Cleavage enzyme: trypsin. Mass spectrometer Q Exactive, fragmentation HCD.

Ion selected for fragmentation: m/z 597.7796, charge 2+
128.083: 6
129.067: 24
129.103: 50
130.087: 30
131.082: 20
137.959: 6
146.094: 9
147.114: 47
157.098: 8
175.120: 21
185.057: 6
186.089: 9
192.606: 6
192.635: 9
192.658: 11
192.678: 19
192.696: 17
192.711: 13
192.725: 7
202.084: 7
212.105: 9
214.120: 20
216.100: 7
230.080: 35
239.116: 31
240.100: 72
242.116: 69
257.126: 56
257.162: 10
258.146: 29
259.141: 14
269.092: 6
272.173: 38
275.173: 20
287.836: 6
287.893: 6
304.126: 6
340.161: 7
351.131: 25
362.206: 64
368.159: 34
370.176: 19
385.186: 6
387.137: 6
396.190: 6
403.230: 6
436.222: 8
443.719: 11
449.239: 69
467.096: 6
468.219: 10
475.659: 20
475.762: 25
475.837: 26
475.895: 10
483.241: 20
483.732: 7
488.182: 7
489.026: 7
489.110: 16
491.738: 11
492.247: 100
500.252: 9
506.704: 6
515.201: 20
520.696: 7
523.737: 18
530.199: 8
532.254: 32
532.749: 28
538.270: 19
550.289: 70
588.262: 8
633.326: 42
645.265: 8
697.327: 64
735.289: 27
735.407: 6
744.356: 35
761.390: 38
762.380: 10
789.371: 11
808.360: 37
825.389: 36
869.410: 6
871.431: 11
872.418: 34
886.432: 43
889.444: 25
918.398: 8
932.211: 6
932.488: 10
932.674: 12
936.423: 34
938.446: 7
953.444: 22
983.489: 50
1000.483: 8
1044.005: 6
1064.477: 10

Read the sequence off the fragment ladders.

At charge 2+, a precursor m/z of 597.7796 gives a neutral mass of 1193.545 Da.

y ions: C-terminus first, starting mass water plus a proton (19.018):
y1 147.114: +128.096 = K
y2 275.173: +128.059 = Q
y3 362.206: +87.033 = S
y4 449.239: +87.033 = S
y5 550.289: +101.050 = T
y6 697.327: +147.038 = M(+15.99)
y7 825.389: +128.062 = Q
y8 953.444: +128.055 = Q
MH+ minus the last y ion: 241.11 = an unread stretch

For the b series, read from the N-terminus and start from a proton (1.007):
b 242.116: +241.109 = an unread stretch
b 370.176: +128.060 = Q
b 645.265: +275.089 = a gap (could be M(+15.99) + Q, in either order)

That gives [gap 241.109]QQM(ox)TSSQK; these steps do not settle the rest.

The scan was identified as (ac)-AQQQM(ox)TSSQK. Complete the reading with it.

- (ac)-AQ: calculated 241.106, observed 241.109
Total: 1193.535 Da calculated, 1193.545 Da from the precursor.

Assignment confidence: near certain, 99%
Ion assignments: 129.103 (y1-H2O); 130.087 (y1-NH3); 147.114 (y1); 214.120 (a2); 242.116 (b2); 257.162 (y2-H2O); 258.146 (y2-NH3); 275.173 (y2); 340.161 (y6-H2O²⁺); 362.206 (y3); 370.176 (b3); 385.186 (int(QQQ)); 449.239 (y4); 468.219 (y8-H2O²⁺); 532.254 (y9-H2O²⁺); 550.289 (y5); 633.326 (y6-CH4SO); 645.265 (b5); 697.327 (y6); 761.390 (y7-CH4SO); 808.360 (y7-NH3); 825.389 (y7); 889.444 (y8-CH4SO); 936.423 (y8-NH3); 953.444 (y8); 1064.477 (y9-NH3)